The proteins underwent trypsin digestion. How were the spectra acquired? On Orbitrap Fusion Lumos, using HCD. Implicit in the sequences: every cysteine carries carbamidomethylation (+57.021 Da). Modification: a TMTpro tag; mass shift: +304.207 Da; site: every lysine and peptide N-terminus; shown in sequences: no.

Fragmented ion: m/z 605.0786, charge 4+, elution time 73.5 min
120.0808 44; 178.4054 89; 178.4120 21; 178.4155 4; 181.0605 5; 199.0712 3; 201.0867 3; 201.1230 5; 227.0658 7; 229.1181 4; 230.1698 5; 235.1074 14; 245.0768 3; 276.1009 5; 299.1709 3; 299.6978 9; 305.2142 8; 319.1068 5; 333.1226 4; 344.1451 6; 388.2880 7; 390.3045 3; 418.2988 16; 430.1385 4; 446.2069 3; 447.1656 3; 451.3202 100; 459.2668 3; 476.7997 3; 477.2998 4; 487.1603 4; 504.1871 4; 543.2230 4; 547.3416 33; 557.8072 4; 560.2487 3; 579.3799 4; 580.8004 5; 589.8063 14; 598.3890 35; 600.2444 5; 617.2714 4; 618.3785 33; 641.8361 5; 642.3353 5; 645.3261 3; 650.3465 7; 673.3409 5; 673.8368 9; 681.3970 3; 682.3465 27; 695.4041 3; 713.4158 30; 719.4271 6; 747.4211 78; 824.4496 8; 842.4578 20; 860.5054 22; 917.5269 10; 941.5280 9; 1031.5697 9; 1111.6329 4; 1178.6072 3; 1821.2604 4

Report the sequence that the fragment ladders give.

The neutral mass is 2416.285 Da for the 4+ precursor at m/z 605.0786.

The y ladder begins at 19.018 (water plus a proton) and is read from the C-terminus:
y1 451.3202: +432.3024 = K(+304.21)
y2 598.3890: +147.0688 = F
y3 713.4158: +115.0268 = D
y4 842.4578: +129.0420 = E
y5 941.5280: +99.0702 = V
y7 1111.6329: +170.1049 = possibly A + V, or G + L/I
The gap from the last y ion to the whole peptide (MH+) is 1305.66, which corresponds to a gap, not read here

We read the b series from the N-terminus, starting from a proton (1.007):
b1 418.2988: +417.2915 = L/I with the terminal +304.21
b2 547.3416: +129.0428 = E
b3 618.3785: +71.0369 = A
b4 747.4211: +129.0426 = E
b5 860.5054: +113.0843 = L/I
b6 917.5269: +57.0215 = G
b7 1031.5697: +114.0428 = N
b8 1178.6072: +147.0375 = M(+15.99)

Given the precursor mass, the b ion at 1178.6072 and the y ion at 1111.6329 break bonds that are 128.06 apart: Q

These steps get as far as LEAELGNM[+15.9949]Q<gap 170.1049>VEDFK, leaving the gaps open. L is written for L/I.

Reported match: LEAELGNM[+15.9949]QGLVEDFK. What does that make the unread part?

GL weighs 170.106, for the gap of 170.1049.
The whole peptide comes to 2416.281 Da, against 2416.285 measured.

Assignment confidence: 99%
Ions assigned:
ion	m/z
F immonium	120.0808
int EA	201.0867
int VE-CO	201.1230
int ED-H2O	227.0658
int VE	229.1181
int ED	245.0768
int M[+15.9949]Q	276.1009
int QGL	299.1709
y2²⁺	299.6978
whole tag	305.2142
int GNM[+15.9949]	319.1068
int M[+15.9949]QG	333.1226
int VED	344.1451
a1	390.3045
b1	418.2988
int M[+15.9949]QGL	446.2069
int GNM[+15.9949]Q	447.1656
y1	451.3202
b2	547.3416
y2	598.3890
b3	618.3785
y3-H2O	695.4041
y3	713.4158
a4	719.4271
b4	747.4211
y4-H2O	824.4496
y4	842.4578
b5	860.5054
b6	917.5269
y5	941.5280
b7	1031.5697
y7	1111.6329
b8	1178.6072